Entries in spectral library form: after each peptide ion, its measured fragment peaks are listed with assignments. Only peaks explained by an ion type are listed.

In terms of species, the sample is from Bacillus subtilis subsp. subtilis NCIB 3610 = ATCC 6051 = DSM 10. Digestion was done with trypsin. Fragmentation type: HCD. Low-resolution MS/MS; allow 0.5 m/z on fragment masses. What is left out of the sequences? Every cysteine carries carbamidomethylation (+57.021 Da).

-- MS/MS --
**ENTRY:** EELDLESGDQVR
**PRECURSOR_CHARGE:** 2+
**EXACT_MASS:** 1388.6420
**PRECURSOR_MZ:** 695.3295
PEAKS
231.2|392 (a2)
241.2|278 (b2-H2O)
259.1|549 (b2)
274.2|61 (y2)
354.2|211 (b3-H2O)
372.2|66 (b3)
385.2|59 (y3-NH3)
402.2|336 (y3)
403.3|47 (y3 isotope)
469.1|366 (b4-H2O)
487.2|148 (b4)
517.2|76 (y4)
572.3|39 (a5)
574.2|332 (y5)
575.2|69 (y5 isotope)
644.2|48 (y6-NH3)
661.2|1000 (y6)
662.2|217 (y6 isotope)
790.3|910 (y7)
791.4|178 (y7 isotope)
903.4|510 (y8)
904.5|146 (y8 isotope)
1000.4|34 (y9-H2O)
1018.5|583 (y9)
1019.5|170 (y9 isotope)
1131.6|306 (y10)
1132.6|117 (y10 isotope)
Conf.: confident, 99%

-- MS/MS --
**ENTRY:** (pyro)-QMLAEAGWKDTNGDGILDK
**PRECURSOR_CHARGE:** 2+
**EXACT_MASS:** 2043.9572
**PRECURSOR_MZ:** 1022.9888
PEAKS
226.1|113 (b2-NH3)
262.1|621 (y2)
328.1|113 (a3)
356.1|1000 (b3)
375.2|562 (y3)
399.1|118 (a4)
427.1|794 (b4)
428.0|159 (b4 isotope)
488.2|93 (y4)
545.4|462 (y5)
546.2|96 (y5 isotope)
556.2|475 (b5)
588.2|69 (y11^2)
609.2|69 (b6-H2O)
627.1|215 (b6)
684.2|218 (b7)
685.1|98 (b7 isotope)
717.4|127 (y7)
745.4|237 (y14^2)
810.0|157 (y15^2)
831.3|137 (y8)
845.5|74 (y16^2)
870.4|86 (b8)
914.3|76 (y9-H2O)
932.4|218 (y9)
1013.9|83 (precursor-H2O^2)
1029.4|64 (y10-H2O)
1047.5|324 (y10)
1048.5|64 (y10 isotope)
1113.4|103 (b10)
1175.5|282 (y11)
1176.6|106 (y11 isotope)
Conf.: confident, 99%

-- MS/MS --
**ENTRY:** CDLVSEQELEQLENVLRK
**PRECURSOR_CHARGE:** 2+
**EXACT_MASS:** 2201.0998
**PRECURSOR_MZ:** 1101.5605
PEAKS
248.1|34 (a2)
258.1|59 (b2-H2O)
276.1|534 (b2)
303.2|106 (y2)
361.1|167 (a3)
371.2|44 (b3-H2O)
389.2|1000 (b3)
390.2|229 (b3 isotope)
416.2|129 (y3)
417.3|34 (y3 isotope)
460.2|125 (a4)
488.2|169 (b4)
489.2|66 (b4 isotope)
515.4|64 (y4)
575.2|48 (b5)
629.3|168 (y5)
630.3|78 (y5 isotope)
686.2|52 (b6-H2O)
704.3|37 (b6)
758.4|139 (y6)
759.4|72 (y6 isotope)
858.4|166 (y14^2)
871.5|116 (y7)
872.5|76 (y7 isotope)
907.9|110 (y15^2)
961.3|41 (b8)
982.6|30 (y8-NH3)
999.6|128 (y8)
1111.6|31 (y9-NH3)
1128.6|120 (y9)
Conf.: confident, 99%

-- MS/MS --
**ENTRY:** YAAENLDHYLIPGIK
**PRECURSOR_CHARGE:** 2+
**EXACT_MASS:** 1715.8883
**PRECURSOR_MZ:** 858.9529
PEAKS
207.1|157 (a2)
235.1|210 (b2)
260.2|89 (y2)
306.1|74 (b3)
317.2|118 (y3)
396.2|58 (y4-H2O)
414.2|1000 (y4)
415.2|372 (y4 isotope)
435.2|29 (b4)
527.2|111 (y5)
640.4|35 (y6)
642.1|119 (y11^2)
742.2|82 (y13^2)
914.3|82 (b8)
915.2|60 (b8 isotope)
940.4|42 (y8)
1055.5|26 (y9)
1077.4|68 (b9)
1190.5|80 (b10)
Conf.: confident, 99%